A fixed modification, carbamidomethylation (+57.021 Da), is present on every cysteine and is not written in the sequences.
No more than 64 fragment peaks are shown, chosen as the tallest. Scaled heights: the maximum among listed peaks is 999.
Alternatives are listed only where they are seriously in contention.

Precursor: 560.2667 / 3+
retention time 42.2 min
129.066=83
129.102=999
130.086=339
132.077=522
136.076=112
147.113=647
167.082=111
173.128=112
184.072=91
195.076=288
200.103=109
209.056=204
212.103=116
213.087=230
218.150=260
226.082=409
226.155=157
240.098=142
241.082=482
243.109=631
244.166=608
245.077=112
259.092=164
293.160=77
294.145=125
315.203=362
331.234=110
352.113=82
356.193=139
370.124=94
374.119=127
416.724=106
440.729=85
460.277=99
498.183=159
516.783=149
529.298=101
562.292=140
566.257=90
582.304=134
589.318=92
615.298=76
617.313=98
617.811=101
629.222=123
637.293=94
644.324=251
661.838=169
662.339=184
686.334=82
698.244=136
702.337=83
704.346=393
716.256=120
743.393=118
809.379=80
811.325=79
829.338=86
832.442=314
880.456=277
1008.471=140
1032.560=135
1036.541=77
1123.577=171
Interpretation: QEEEMSLKDEELAK
Confidence in the match: 99%
Molecular formula: C69H115N17O29S
Theoretical neutral mass: 1677.7767 Da
Precursor error: +0.9 ppm
Explained intensity: 42%
Source protein: Myosin heavy chain 11 (myh11a, A0A8C4HLP8)
Residues: 850-863
Species: Dicentrarchus labrax
Neutral mass: 1677.778 Da
Order not shown by the fragments: Q1-E4, S6-L7
Peak identities: y1-H2O at 129.102, y1-NH3 at 130.086, y1 at 147.113, y2 at 218.150, b2-H2O at 240.098, b2-NH3 at 241.082, y3 at 331.234, b3-NH3 at 370.124, DEE internal at 374.119, y7^2 at 416.724, y4 at 460.277, b4-H2O at 498.183, y9^2 at 516.783, y10^2 at 582.304, y5 at 589.318, b5-H2O at 629.222, y6-H2O at 686.334, y12-H2O^2 at 702.337, y6 at 704.346, b6-H2O at 716.256, b7-H2O at 829.338, y7 at 832.442, y9 at 1032.560
Likely interfering peptide: NQIAQSGVHVDVDAPK (3+, m/z 559.96): b2 at 243.109, y2 at 244.166, y3 at 315.203, b3 at 356.193, y5 at 529.298, y6 at 644.324, y7 at 743.393, y8 at 880.456, y10 at 1036.541, y11 at 1123.577

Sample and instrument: Taxon: Dicentrarchus labrax. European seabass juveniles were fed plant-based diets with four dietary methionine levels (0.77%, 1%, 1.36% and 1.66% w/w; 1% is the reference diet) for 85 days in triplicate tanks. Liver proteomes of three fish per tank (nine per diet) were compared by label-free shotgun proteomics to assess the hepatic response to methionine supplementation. Proteolytic enzyme: trypsin. Recorded on Q Exactive.